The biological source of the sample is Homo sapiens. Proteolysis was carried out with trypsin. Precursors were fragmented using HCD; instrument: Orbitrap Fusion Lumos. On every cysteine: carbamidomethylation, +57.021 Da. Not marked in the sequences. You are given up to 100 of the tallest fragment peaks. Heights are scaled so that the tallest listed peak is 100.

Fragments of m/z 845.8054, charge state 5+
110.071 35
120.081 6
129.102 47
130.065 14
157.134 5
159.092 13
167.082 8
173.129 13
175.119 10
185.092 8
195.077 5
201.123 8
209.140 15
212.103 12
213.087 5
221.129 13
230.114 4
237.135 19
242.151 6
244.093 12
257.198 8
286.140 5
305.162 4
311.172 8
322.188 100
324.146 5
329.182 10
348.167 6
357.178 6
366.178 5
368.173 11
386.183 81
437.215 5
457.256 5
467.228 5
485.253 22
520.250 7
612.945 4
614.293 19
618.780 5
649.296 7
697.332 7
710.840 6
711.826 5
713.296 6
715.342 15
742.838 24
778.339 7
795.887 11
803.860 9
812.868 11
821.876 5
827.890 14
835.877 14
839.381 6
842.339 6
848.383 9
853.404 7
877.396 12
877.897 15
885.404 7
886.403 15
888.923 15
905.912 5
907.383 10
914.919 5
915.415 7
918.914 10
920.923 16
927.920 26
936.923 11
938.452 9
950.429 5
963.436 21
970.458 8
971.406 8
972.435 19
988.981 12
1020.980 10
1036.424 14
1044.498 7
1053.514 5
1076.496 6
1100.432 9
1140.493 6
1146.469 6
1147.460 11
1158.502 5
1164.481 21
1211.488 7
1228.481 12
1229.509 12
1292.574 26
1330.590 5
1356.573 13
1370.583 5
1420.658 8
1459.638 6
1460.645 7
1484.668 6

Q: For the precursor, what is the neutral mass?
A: The calculation (m/z − 1.00728) × 5 returns 4223.991 Da.

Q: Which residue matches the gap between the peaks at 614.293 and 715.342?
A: Subtraction gives 101.049, which matches the residue mass of threonine (T) (101.048).

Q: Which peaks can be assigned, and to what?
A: immonium H at 110.071, immonium F at 120.081, immonium W at 159.092, internal TV-CO at 173.129, y1 at 175.119, internal TV at 201.123, internal HV-CO at 209.140, internal QT-H2O at 212.103, a2 at 221.129, internal QT at 230.114, internal HV at 237.135, internal IQ at 242.151, internal ADG at 244.093, internal KK at 257.198, internal VAD at 286.140, y2-NH3 at 305.162, internal QTV-H2O at 311.172, y2 at 322.188, internal QTV at 329.182, internal HVE-H2O at 348.167, internal ADGL at 357.178, internal HVE at 366.178, b3-H2O at 368.173, b3 at 386.183, y3 at 437.215, a4 at 457.256, internal HVET at 467.228, b4 at 485.253, y4-CH4SO at 520.250, b5 at 614.293, y5-CH4SO at 649.296, b6-H2O at 697.332, y5 at 713.296, b6 at 715.342, b12(2+) at 742.838, y6-CH4SO at 778.339, y13-CH4SO(2+) at 795.887, y13(2+) at 827.890, b13(2+) at 835.877, y6 at 842.339, y14-CH4SO(2+) at 853.404, b14-H2O(2+) at 877.396, b14-NH3(2+) at 877.897, y14(2+) at 885.404, b14(2+) at 886.403, y15-CH4SO(2+) at 888.923, y7-CH4SO at 907.383, y15(2+) at 920.923, b15-H2O(2+) at 927.920, b15(2+) at 936.923, b16-H2O(2+) at 963.436, y16(2+) at 970.458, b16(2+) at 972.435, y17-CH4SO(2+) at 988.981, y17(2+) at 1020.980, y8-CH4SO at 1036.424, y18-NH3(2+) at 1076.496, y8 at 1100.432, y9-CH4SO at 1164.481, y9 at 1228.481, y10-CH4SO at 1292.574, y10 at 1356.573, b12 at 1484.668

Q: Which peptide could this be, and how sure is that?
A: TFHVETPEEREEWTTAIQTVADGLKKQEEEEM(+15.99)DFR, probability 99%

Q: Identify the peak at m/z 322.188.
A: m/z 322.188 is due to y2, that is, the last 2 residues (FR), charge 1+.

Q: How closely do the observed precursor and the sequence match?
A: theoretical_mz=845.7991; error=+7.4 ppm.

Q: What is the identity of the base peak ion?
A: The peak at m/z 322.188 is the ion y2, which here means the last 2 residues (FR), charge 1+.

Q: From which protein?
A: RAC-alpha serine/threonine-protein kinase (AKT1, P31749), residues 87 to 121.